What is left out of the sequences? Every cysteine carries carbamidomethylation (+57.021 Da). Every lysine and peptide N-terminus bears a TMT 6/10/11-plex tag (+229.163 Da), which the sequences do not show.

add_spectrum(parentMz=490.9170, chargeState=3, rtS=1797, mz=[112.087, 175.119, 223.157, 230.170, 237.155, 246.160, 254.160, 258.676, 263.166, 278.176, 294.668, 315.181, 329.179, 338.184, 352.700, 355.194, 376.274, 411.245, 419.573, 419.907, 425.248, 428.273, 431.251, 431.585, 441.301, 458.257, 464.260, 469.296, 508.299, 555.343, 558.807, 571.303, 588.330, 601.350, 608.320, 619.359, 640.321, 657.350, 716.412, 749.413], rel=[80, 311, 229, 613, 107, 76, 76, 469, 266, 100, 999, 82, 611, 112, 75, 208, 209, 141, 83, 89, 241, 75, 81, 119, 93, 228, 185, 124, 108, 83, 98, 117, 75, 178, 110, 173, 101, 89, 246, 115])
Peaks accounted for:
- 376.274: y1 +K
- 619.359: y3 +EN
- 716.412: y4 +P
- 237.155: b2^2 +RS
- 588.330: b3 +D
- 294.668: b3^2
- 601.350: y3-H2O
- 571.303: b3-NH3
- 657.350: b4-H3PO4
- 329.179: b4-H3PO4^2
- 458.257: parent-H3PO4^3
- 112.087: imm. R-NH3
- 230.170: cleaved tag
Peptide call: RSDS[+79.9663]PENK, 99%
Modified residues: phosphorylation on S4
Chemical formula: C52[13C]8H102N15[15N]2O23P
Cleavages seen: 5 of 7
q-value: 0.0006
Taxon: Homo sapiens
Neutral mass: 1469.729 Da
Order not fixed by the main ion series: R1-S2, E6-N7

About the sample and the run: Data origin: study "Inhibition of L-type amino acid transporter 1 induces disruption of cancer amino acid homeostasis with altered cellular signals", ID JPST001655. The sample originates from Homo sapiens. Sample details: material: biliary tract cancer cells; strain: KKU-100; time: 30 min; extract: Fe(III)-IMAC phosphopeptide enrichment. Cleavage enzyme: trypsin. What were the spectra measured on? Q Exactive.